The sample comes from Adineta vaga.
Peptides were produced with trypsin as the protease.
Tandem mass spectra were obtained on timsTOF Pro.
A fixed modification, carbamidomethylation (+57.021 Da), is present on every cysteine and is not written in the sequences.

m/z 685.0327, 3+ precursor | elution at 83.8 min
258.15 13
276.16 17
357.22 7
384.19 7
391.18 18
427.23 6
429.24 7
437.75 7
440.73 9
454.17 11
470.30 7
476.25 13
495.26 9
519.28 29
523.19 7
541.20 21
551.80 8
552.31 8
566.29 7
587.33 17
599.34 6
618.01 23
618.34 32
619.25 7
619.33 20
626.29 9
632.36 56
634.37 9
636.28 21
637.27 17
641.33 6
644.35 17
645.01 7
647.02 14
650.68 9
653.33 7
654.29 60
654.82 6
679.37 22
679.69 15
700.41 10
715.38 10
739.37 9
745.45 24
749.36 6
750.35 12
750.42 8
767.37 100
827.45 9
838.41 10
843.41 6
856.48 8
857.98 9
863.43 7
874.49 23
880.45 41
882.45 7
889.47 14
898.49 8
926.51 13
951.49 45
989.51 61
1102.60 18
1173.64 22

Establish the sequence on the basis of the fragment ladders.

With m/z 685.0327 and charge 3+, the precursor has a neutral mass of 2052.076 Da.

y ladder (C-terminus first), start = water + proton (19.018):
y2 276.16: +257.14 = a gap, perhaps E + K, or R + T
y3 391.18: +115.02 = D
y4 519.28: +128.10 = K
y5 632.36: +113.08 = L/I
y6 745.45: +113.09 = L/I
y7 874.49: +129.04 = E
y8 989.51: +115.02 = D
y9 1102.60: +113.09 = L/I
y10 1173.64: +71.04 = A
Delta mass, final y ion to intact peptide (MH+): 879.44 = residues left unassigned

With a proton (1.007) as the starting point, the b ladder from the N-terminus reads:
b ion 454.17: +453.16 = residues left unassigned
b ion 541.20: +87.03 = S
b ion 654.29: +113.09 = L/I
b ion 767.37: +113.08 = L/I
b ion 880.45: +113.08 = L/I
b ion 951.49: +71.04 = A

The steps fix <453.16>SLLLALDELLKD<257.14>, where a mass stands for residues that they leave open. Each L may be isoleucine.

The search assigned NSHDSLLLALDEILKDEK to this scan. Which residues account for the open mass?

453.16 = NSHD (calculated 453.161)
257.14 = EK (calculated 257.138)
Whole peptide: calculated 2052.074 Da, measured 2052.076.

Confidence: very high
Peak identities: 276.16 (y2), 391.18 (y3), 519.28 (y4), 632.36 (y5), 745.45 (y6), 874.49 (y7), 437.75 (y7²⁺), 989.51 (y8), 495.26 (y8²⁺), 1102.60 (y9), 551.80 (y9²⁺), 1173.64 (y10), 587.33 (y10²⁺), 700.41 (y12²⁺), 857.98 (y15²⁺), 926.51 (y16²⁺), 618.01 (y16³⁺), 647.02 (y17³⁺), 454.17 (b4), 541.20 (b5), 654.29 (b6), 767.37 (b7), 384.19 (b7²⁺), 880.45 (b8), 440.73 (b8²⁺), 951.49 (b9), 476.25 (b9²⁺), 654.82 (b12²⁺), 889.47 (b16²⁺), 258.15 (y2-H2O), 856.48 (y7-H2O), 523.19 (b5-H2O), 636.28 (b6-H2O), 637.27 (b6-NH3), 749.36 (b7-H2O), 750.35 (b7-NH3), 863.43 (b8-NH3), 626.29 (a6), 739.37 (a7), 679.37 (precursor-NH3³⁺), 470.30 (ILKD internal), 552.31 (y9²⁺ 13C), 618.34 (y16³⁺ 13C)